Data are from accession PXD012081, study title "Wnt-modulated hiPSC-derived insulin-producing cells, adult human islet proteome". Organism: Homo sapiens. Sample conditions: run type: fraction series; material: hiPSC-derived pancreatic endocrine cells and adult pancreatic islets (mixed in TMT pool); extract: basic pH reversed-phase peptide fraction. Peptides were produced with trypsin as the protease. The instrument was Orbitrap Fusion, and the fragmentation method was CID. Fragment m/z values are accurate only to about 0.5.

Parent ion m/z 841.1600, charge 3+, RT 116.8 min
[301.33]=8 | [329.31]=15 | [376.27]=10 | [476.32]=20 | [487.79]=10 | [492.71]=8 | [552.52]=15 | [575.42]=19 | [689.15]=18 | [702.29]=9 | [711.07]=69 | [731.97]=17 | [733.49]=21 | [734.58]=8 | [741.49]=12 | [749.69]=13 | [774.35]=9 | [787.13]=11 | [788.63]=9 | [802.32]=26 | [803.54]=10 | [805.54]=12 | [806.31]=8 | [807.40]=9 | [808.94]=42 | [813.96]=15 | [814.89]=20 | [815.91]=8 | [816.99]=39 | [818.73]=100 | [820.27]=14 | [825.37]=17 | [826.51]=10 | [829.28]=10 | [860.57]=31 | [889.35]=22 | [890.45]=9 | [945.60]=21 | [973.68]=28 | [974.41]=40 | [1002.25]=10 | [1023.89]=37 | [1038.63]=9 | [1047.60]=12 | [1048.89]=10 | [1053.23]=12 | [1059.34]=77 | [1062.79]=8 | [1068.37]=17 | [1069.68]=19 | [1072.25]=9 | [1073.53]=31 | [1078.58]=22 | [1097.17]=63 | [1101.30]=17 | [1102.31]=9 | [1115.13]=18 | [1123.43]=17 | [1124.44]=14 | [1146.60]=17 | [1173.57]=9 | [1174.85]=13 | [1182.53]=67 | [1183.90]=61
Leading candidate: TNLM(+15.99)VNLGIPLGDPLQPTRVK(+229.16)
Conf.: likely, 80%
Measured neutral mass: 2520.458 Da
Explained peaks:
[301.33]=8 a(3) | [329.31]=15 b(3) | [376.27]=10 y(1) | [476.32]=20 b(4) | [487.79]=10 unknown | [492.71]=8 unknown | [552.52]=15 unknown | [575.42]=19 b(5) | [689.15]=18 b(6) | [702.29]=9 unknown | [711.07]=69 unknown | [731.97]=17 y(18)+++ | [733.49]=21 unknown | [734.58]=8 unknown | [741.49]=12 unknown | [749.69]=13 unknown | [774.35]=9 unknown | [787.13]=11 unknown | [788.63]=9 unknown | [802.32]=26 b(7) | [803.54]=10 unknown | [805.54]=12 unknown | [806.31]=8 unknown | [807.40]=9 unknown | [808.94]=42 unknown | [813.96]=15 unknown | [814.89]=20 unknown | [815.91]=8 unknown | [816.99]=39 unknown | [818.73]=100 unknown | [820.27]=14 unknown | [825.37]=17 unknown | [826.51]=10 unknown | [829.28]=10 unknown | [860.57]=31 y(14)++ | [889.35]=22 unknown | [890.45]=9 unknown | [945.60]=21 unknown | [973.68]=28 unknown | [974.41]=40 y(16)++ | [1002.25]=10 unknown | [1023.89]=37 y(17)++ or b(19)++ | [1038.63]=9 unknown | [1047.60]=12 unknown | [1048.89]=10 unknown | [1053.23]=12 unknown | [1059.34]=77 unknown | [1062.79]=8 unknown | [1068.37]=17 unknown | [1069.68]=19 b(10) | [1072.25]=9 unknown | [1073.53]=31 b(20)++ | [1078.58]=22 unknown | [1097.17]=63 y(18)++ | [1101.30]=17 unknown | [1102.31]=9 unknown | [1115.13]=18 unknown | [1123.43]=17 unknown | [1124.44]=14 unknown | [1146.60]=17 unknown | [1173.57]=9 unknown | [1174.85]=13 unknown | [1182.53]=67 b(11) | [1183.90]=61 unknown